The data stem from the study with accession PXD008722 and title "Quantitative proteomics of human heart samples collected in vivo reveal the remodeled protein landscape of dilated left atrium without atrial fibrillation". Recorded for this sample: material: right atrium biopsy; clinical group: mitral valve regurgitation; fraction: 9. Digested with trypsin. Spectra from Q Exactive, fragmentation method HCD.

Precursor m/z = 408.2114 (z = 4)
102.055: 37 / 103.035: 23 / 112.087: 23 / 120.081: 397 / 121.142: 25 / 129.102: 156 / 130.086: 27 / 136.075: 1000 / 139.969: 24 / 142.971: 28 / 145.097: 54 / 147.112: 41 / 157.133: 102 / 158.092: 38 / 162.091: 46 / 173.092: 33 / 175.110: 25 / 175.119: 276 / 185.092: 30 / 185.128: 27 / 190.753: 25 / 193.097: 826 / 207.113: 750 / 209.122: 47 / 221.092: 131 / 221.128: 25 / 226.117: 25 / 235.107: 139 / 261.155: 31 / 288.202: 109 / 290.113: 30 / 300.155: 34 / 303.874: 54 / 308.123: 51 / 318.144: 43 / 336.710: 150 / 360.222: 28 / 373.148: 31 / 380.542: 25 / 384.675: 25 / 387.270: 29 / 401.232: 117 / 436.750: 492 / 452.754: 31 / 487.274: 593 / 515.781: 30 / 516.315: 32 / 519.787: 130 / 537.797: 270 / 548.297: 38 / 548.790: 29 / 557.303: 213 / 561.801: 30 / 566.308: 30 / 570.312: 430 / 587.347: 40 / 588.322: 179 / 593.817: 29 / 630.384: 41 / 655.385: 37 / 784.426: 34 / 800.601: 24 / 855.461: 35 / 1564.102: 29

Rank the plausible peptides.
GYSFTTTAEREIVR
Assignment confidence: 98%

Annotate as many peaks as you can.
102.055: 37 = imm E / 103.035: 23 = ? / 112.087: 23 = imm R-NH3 / 120.081: 397 = imm F / 121.142: 25 = ? / 129.102: 156 = ? / 130.086: 27 = ? / 136.075: 1000 = imm Y / 139.969: 24 = ? / 142.971: 28 = ? / 145.097: 54 = internal TA-CO / 147.112: 41 = ? / 157.133: 102 = ? / 158.092: 38 = y1-NH3 / 162.091: 46 = ? / 173.092: 33 = internal TA / 175.110: 25 = ? / 175.119: 276 = y1 / 185.092: 30 = ? / 185.128: 27 = ? / 190.753: 25 = ? / 193.097: 826 = a2 / 207.113: 750 = internal SF-CO / 209.122: 47 = ? / 221.092: 131 = b2 / 221.128: 25 = ? / 226.117: 25 = ? / 235.107: 139 = internal SF / 261.155: 31 = ? / 288.202: 109 = ? / 290.113: 30 = b3-H2O / 300.155: 34 = ? / 303.874: 54 = ? / 308.123: 51 = b3 / 318.144: 43 = ? / 336.710: 150 = y5^2 / 360.222: 28 = ? / 373.148: 31 = ? / 380.542: 25 = ? / 384.675: 25 = ? / 387.270: 29 = y3 / 401.232: 117 = y6^2 / 436.750: 492 = y7^2 / 452.754: 31 = ? / 487.274: 593 = y8^2 / 515.781: 30 = ? / 516.315: 32 = y4 / 519.787: 130 = ? / 537.797: 270 = y9^2 / 548.297: 38 = ? / 548.790: 29 = ? / 557.303: 213 = ? / 561.801: 30 = ? / 566.308: 30 = ? / 570.312: 430 = ? / 587.347: 40 = ? / 588.322: 179 = y10^2 / 593.817: 29 = ? / 630.384: 41 = ? / 655.385: 37 = y5-NH3 / 784.426: 34 = y6-NH3 / 800.601: 24 = ? / 855.461: 35 = y7-NH3 / 1564.102: 29 = ?

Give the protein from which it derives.
Actin, cytoplasmic 2 (ACTG1, P63261), residues 197 to 210; number of other genes with the same peptide: 1.